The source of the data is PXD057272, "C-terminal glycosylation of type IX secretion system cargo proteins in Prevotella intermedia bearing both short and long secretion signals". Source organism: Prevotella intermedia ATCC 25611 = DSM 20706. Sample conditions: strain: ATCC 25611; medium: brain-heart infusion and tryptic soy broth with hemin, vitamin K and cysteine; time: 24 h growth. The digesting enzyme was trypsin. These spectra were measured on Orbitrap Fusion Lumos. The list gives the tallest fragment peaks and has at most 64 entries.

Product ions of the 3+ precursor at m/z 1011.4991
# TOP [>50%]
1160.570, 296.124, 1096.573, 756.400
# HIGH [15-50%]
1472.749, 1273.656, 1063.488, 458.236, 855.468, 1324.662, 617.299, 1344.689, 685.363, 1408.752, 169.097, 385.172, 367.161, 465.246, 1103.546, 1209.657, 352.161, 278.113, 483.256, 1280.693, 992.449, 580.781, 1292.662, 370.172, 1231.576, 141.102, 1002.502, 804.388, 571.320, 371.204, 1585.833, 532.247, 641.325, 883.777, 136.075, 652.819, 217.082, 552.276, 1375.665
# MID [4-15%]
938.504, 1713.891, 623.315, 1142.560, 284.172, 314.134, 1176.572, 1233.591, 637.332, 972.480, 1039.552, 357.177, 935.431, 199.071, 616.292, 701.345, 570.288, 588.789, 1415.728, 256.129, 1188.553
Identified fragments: 284.172 (y2 +HK), 371.204 (y3 +S), 458.236 (y4 +S), 571.320 (y5 +L), 685.363 (y6 +N), 756.400 (y7 +A), 855.468 (y8 +V), 1002.502 (y9 +M(+15.99)), 1103.546 (y10 +T), 552.276 (y10(2+)), 1160.570 (y11 +G), 1273.656 (y12 +L), 637.332 (y12(2+)), 1344.689 (y13 +A), 1415.728 (y14 +A), 1472.749 (y15 +G), 1585.833 (y16 +L), 1713.891 (y18 +GA), 1324.662 (y28(2+)), 217.082 (b2 +ES), 314.134 (b3 +P), 385.172 (b4 +A), 1188.553 (b13), 938.504 (y9-CH4SO), 1039.552 (y10-CH4SO), 1096.573 (y11-CH4SO), 1142.560 (y11-H2O), 1209.657 (y12-CH4SO), 1280.693 (y13-CH4SO), 1408.752 (y15-CH4SO), 1292.662 (y28-CH4SO(2+)), 199.071 (b2-H2O), 296.124 (b3-H2O), 367.161 (b4-H2O), 357.177 (a4), 141.102 (internal-PA-CO), 169.097 (internal-PA), 256.129 (internal-SPA), 370.172 (internal-PGGGT), 483.256 (internal-PGGGTI), 136.075 (imm(Y))
Leading candidate: ESPAPGGGTISAYMGALGAALGTM(+15.99)VANLSSHK
Certainty: firm
Mods: oxidation on M24; Elemental formula: C129H210N36O44S2; Calculated mass: 3031.4743 Da; Precursor error: +0.4 ppm; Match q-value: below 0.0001; Neutral mass: 3031.475 Da; Order not fixed by the main ion series: E1-S2, P5-Y13, G15-A16, H31-K32